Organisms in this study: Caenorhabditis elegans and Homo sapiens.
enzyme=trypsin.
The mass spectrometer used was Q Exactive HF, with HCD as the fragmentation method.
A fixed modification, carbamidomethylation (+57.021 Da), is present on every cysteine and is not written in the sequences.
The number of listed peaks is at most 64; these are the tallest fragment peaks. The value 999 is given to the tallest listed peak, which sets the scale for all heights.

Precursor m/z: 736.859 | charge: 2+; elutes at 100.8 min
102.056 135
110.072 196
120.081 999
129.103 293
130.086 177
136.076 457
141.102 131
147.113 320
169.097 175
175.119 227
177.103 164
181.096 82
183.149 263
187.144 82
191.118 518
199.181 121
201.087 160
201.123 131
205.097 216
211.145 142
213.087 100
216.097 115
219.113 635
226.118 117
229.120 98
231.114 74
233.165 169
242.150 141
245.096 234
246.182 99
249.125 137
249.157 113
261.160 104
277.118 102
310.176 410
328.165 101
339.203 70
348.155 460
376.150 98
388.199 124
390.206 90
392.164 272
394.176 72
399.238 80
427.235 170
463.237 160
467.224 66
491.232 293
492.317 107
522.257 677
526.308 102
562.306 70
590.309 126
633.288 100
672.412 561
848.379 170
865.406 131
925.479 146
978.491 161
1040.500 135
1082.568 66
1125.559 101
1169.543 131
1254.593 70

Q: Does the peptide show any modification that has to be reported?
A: No reportable modification.

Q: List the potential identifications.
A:
1) FAEFLQSQPDYK (firm)

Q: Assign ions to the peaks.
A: 102.056 Imm-E, 120.081 Imm-F, 129.103 y1-H2O, 130.086 y1-NH3, 136.076 Imm-Y, 147.113 y1, 191.118 a2, 201.087 internal AE, 213.087 internal PD, 216.097 internal QS, 219.113 b2, 226.118 internal QP, 233.165 internal FL-CO, 242.150 internal LQ, 249.125 internal EF-CO, 261.160 internal FL, 277.118 internal EF, 310.176 y2, 348.155 b3, 376.150 internal PDY, 522.257 y4, 633.288 y5-NH3, 848.379 y7-NH3, 865.406 y7, 978.491 y8, 1125.559 y9, 1254.593 y10